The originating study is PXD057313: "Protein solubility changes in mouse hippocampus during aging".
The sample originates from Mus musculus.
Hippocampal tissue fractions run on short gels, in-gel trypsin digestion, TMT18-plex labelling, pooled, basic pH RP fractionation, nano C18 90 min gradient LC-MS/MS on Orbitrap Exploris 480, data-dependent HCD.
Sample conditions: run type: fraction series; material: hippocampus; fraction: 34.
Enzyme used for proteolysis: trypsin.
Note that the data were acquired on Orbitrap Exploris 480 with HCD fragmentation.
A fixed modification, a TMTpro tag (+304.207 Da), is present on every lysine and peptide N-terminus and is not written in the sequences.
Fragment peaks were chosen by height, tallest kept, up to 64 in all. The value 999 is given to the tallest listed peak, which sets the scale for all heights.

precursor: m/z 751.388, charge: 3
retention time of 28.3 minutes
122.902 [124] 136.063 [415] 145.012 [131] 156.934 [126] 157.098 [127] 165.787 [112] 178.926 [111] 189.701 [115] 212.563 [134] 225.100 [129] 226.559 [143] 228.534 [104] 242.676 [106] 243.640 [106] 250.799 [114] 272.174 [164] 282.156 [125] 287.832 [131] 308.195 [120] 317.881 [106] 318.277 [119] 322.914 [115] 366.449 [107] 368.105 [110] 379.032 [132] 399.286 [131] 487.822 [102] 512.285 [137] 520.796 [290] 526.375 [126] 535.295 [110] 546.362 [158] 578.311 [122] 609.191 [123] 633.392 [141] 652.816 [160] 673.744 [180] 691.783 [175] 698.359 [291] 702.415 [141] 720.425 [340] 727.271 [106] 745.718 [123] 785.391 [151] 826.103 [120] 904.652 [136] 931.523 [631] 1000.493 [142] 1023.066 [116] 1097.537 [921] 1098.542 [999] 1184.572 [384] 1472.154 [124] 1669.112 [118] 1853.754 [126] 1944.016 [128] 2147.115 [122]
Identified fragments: 272.17 is y2 +PR; 698.36 is y6; 785.39 is y7 +S; 1000.49 is y9 +SQ; 1097.54 is y10 +P; 1184.57 is y11 +S; 546.36 is b2 +QL; 633.39 is b3 +S; 720.43 is b4 +S; 931.52 is b6 +PN; 578.31 is b8 2+ +HS; 702.42 is b4-H2O; 745.72 is precursor-NH3 3+; 1098.54 is y10 isotope
Proposed peptide: QLSSPNHSPSQSPNQSPR 0.99
Elemental formula: C87[13C]7H151N29[15N]2O33
Bond coverage: 10 of 17
Organism: Mus musculus
Order not fixed by the main ion series: Q1-L2, P5-N6, S10-Q11, P13-S16, P17-R18